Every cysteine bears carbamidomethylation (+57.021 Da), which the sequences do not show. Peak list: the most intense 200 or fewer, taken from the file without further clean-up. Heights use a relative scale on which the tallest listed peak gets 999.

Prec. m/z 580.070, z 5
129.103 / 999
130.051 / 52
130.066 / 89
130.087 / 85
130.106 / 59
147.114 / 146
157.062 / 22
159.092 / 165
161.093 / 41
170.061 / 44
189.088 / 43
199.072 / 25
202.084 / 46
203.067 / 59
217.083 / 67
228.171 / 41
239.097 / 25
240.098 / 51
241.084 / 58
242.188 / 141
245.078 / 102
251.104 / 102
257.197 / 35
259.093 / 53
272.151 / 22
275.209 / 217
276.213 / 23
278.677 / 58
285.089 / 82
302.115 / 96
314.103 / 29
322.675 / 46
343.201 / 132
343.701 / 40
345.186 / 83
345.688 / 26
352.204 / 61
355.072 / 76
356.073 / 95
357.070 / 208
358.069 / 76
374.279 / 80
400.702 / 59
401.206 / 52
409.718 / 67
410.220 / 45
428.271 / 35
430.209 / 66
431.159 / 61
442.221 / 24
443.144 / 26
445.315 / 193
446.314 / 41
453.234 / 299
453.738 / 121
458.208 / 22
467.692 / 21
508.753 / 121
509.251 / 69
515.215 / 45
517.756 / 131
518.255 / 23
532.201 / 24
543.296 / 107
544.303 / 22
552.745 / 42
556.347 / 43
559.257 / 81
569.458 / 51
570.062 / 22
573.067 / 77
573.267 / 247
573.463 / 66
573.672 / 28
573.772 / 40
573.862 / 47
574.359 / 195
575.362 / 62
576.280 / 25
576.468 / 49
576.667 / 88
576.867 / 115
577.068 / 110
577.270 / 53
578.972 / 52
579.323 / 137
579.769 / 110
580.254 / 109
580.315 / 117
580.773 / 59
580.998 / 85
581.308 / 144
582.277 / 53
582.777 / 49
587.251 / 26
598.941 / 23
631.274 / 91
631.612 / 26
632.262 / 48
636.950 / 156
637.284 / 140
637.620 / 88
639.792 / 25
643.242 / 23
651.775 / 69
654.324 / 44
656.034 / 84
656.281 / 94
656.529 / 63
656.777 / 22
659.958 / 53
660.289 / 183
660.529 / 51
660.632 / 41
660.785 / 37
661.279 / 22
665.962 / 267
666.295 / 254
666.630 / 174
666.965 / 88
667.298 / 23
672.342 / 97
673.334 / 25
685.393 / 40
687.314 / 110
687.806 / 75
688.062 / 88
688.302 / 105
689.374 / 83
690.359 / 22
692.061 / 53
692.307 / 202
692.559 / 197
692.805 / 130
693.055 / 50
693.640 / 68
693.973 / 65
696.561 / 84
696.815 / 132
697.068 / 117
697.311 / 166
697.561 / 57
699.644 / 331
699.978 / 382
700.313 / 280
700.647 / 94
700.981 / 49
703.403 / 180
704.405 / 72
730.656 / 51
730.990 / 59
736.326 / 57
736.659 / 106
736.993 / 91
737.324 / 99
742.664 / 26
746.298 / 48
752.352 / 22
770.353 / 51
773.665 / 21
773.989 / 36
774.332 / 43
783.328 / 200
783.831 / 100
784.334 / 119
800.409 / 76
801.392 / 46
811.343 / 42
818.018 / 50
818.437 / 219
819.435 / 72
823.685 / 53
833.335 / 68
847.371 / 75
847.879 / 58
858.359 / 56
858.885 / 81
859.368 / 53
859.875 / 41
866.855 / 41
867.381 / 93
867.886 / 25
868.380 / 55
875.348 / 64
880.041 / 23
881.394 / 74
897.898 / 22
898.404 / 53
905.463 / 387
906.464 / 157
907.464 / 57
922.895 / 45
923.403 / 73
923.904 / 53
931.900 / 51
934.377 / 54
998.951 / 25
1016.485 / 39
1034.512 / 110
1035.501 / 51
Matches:
1. IKWDEQTSNTKGDDDEESDEEAVKK [very strong]
PTMs: none
Elemental formula: C119H186N32O52
Backbone bonds with an ion: 22 of 24
Protein match: U4/U6 small nuclear ribonucleoprotein Prp3 (PRPF3, O43395)
Position in protein: 602-626
Protein's organism: Homo sapiens
Explained peaks: 147.114 -> y1 | 275.209 -> y2 | 374.279 -> y3 | 445.315 -> y4 | 574.359 -> y5 | 703.403 -> y6 | 352.204 -> y6++ | 818.437 -> y7 | 409.718 -> y7++ | 905.463 -> y8 | 453.234 -> y8++ | 1034.512 -> y9 | 517.756 -> y9++ | 582.277 -> y10++ | 639.792 -> y11++ | 697.311 -> y12++ | 783.328 -> y14++ | 847.371 -> y15++ | 897.898 -> y16++ | 598.941 -> y16+++ | 636.950 -> y17+++ | 665.962 -> y18+++ | 699.644 -> y19+++ | 823.685 -> y22+++ | 242.188 -> b2 | 428.271 -> b3 | 543.296 -> b4 | 272.151 -> b4++ | 672.342 -> b5 | 400.702 -> b6++ | 752.352 -> b13++ | 867.381 -> b15++ | 931.900 -> b16++ | 693.640 -> b18+++ | 129.103 -> y1-H2O | 130.087 -> y1-NH3 | 257.197 -> y2-H2O | 556.347 -> y5-H2O | 278.677 -> y5-H2O++ | 685.393 -> y6-H2O | 343.201 -> y6-H2O++ | 1016.485 -> y9-H2O | 508.753 -> y9-H2O++ | 573.267 -> y10-H2O++ | 631.274 -> y11-NH3++ | 688.302 -> y12-H2O++ | 746.298 -> y13-NH3++ | 654.324 -> b5-H2O | 442.221 -> b7-H2O++ | 858.885 -> b15-NH3++ | 922.895 -> b16-H2O++ | 923.403 -> b16-NH3++ | 576.468 -> parent-H2O^5 | 576.667 -> parent-NH3^5 | 161.093 -> int. TS-CO | 189.088 -> int. TS | 199.072 -> int. ES-H2O | 202.084 -> int. SN | 203.067 -> int. SD | 217.083 -> int. ES | 228.171 -> int. VK | 241.084 -> int. EE-H2O | 245.078 -> int. DE | 259.093 -> int. EE | 302.115 -> int. WD | 430.209 -> int. KWD | 431.159 -> int. WDE | 559.257 -> int. KWDE | 159.092 -> imm(W) | 276.213 -> y2 M+1 | 343.701 -> y6-H2O++ M+1 | 401.206 -> b6++ M+1 | 410.220 -> y7++ M+1 | 453.738 -> y8++ M+1 | 509.251 -> y9-H2O++ M+1 | 518.255 -> y9++ M+1 | 544.303 -> b4 M+1 | 573.772 -> y10-H2O++ M+1 | 575.362 -> y5 M+1 | 576.867 -> parent-NH3^5 M+1 | 577.068 -> parent-NH3^5 M+2 | 577.270 -> parent-NH3^5 M+3 | 582.777 -> y10++ M+1 | 637.284 -> y17+++ M+1 | 637.620 -> y17+++ M+2 | 666.295 -> y18+++ M+1 | 666.630 -> y18+++ M+2 | 666.965 -> y18+++ M+3 | 693.973 -> b18+++ M+1 | 699.978 -> y19+++ M+1 | 700.313 -> y19+++ M+2 | 700.647 -> y19+++ M+3 | 704.405 -> y6 M+1 | 783.831 -> y14++ M+1 | 784.334 -> y14++ M+2 | 819.435 -> y7 M+1 | 847.879 -> y15++ M+1 | 867.886 -> b15++ M+1 | 906.464 -> y8 M+1 | 907.464 -> y8 M+2 | 923.904 -> b16-NH3++ M+1

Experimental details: Sampled organism(s): Homo sapiens. Protease for the digest: trypsin. Fragmentation type: HCD.